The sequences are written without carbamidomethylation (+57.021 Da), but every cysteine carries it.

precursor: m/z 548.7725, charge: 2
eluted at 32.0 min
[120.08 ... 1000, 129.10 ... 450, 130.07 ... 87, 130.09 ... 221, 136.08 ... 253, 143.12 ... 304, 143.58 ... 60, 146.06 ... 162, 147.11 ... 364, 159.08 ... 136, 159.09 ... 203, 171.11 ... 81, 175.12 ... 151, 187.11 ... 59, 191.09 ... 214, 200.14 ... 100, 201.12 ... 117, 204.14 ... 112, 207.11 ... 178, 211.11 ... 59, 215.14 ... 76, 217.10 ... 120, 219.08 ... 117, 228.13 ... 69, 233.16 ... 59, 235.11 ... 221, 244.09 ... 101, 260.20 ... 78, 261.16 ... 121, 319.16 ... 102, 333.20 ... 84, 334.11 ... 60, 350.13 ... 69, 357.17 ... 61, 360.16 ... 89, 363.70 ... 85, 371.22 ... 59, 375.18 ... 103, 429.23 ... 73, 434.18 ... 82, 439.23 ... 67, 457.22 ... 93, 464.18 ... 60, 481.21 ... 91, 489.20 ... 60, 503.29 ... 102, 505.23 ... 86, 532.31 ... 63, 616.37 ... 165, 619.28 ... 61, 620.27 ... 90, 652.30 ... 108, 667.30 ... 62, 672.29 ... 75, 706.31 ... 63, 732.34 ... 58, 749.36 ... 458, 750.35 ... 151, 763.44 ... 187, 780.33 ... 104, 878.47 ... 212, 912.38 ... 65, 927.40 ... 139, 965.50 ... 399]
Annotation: y1 +K 147.11 | y2 +L 260.20 | y4 +NE 503.29 | y5 +L 616.37 | y6 +F 763.44 | y7 +D 878.47 | y8 +S 965.50 | b2 +MS 219.08 | b3 +D 334.11 | y1-H2O 129.10 | y1-NH3 130.09 | a2 191.09 | SDF internal 350.13 | immonium F 120.08
Best candidate: MSDFLNELK, probability 0.99
Calculated mass: 1095.5270 Da; Error: +3.1 ppm; Intensity explained: 40%; Cleavages seen: 7 of 8; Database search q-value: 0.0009; Precursor neutral mass: 1095.530 Da; Stretches of unproven order: N6-E7

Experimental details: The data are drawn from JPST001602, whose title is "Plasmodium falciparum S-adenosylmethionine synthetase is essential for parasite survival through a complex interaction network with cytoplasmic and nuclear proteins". Conditions of this sample: organism: Plasmodium falciparum; strain: NF54; extract: streptavidin pull-down of biotinylated proteins; method: nanoLC-MS/MS Orbitrap Exploris 480 DDA positive mode. Proteolysis was carried out with trypsin. Note that fragmentation was by HCD.